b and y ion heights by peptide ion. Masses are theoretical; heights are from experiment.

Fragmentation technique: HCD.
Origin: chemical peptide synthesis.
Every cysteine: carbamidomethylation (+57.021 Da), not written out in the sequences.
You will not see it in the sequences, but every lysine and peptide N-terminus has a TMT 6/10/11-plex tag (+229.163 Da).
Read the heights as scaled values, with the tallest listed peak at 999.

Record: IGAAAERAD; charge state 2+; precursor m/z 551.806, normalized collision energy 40
134.045  200 <y1>
205.082  160 <y2>
343.254  460 <b1>
361.183  519 <y3>
400.276  210 <b2>
449.769  999 <b7(2+)>
471.313  659 <b3>
485.288  430 <b8(2+)>
542.350  919 <b4>
561.263  120 <y5>
613.387  829 <b5>
632.300  110 <y6>
703.337  130 <y7>
742.430  559 <b6>
760.358  959 <y8>

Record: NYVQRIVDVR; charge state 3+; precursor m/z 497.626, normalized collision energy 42
175.119  320 <y1>
274.187  999 <y2>
344.213  140 <b1>
389.214  20 <y3>
445.756  120 <b5(2+)>
502.298  30 <b6(2+)>
507.276  170 <b2>
551.832  30 <b7(2+)>
601.367  30 <y5>
606.345  90 <b3>
609.346  190 <b8(2+)>
734.403  20 <b4>

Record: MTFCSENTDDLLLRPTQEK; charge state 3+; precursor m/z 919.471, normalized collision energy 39
253.163  120 <y2(2+)>
361.211  639 <b1>
376.276  919 <y1>
462.258  460 <b2>
494.293  150 <y6(2+)>
609.327  270 <b3>
663.919  999 <y9(2+)>
721.432  450 <y10(2+)>
734.425  140 <y4>
769.357  350 <b4>
831.477  989 <y5>
856.389  190 <b5>
886.491  170 <y13(2+)>
985.432  360 <b6>
994.529  230 <y15(2+)>
1074.544  150 <y16(2+)>
1148.078  160 <y17(2+)>
1198.602  210 <y18(2+)>
1315.550  180 <b9>
1430.577  470 <b10>